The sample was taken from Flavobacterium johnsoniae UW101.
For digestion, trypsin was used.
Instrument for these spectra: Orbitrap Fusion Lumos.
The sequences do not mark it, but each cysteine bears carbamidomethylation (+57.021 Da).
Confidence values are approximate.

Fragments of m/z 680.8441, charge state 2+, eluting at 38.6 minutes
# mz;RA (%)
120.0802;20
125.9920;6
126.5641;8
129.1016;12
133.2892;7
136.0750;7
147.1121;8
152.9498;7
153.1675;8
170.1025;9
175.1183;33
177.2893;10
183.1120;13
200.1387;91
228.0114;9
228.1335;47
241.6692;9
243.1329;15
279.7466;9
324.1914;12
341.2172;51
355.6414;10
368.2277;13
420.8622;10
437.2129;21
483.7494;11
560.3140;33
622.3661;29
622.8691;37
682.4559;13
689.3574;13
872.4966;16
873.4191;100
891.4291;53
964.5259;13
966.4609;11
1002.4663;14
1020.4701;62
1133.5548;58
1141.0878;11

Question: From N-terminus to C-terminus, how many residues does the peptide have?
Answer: Its length is 11 residues.

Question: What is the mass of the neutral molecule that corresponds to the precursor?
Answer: 1359.674 Da, calculated as (m/z − 1.00728) × 2.

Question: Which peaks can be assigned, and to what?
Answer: y1 (175.1183); a2 (200.1387); b2 (228.1335); int. LE (243.1329); b3-NH3 (324.1914); b3 (341.2172); y7-H2O(2+) (437.2129); y5 (560.3140); y6 (689.3574); y7-H2O (873.4191); y7 (891.4291); y8-H2O (1002.4663); y8 (1020.4701); y9 (1133.5548)

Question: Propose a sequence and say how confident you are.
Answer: NLLEW(+15.99)ESQLGR, highly likely, 90%

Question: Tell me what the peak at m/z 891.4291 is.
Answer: It is y7 at m/z 891.4291: the last 7 residues (WESQLGR), charge 1+.

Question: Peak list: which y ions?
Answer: y1, y5, y6, y7, y8 and y9.

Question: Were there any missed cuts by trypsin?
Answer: Missed sites: 0.

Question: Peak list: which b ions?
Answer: b2 and b3.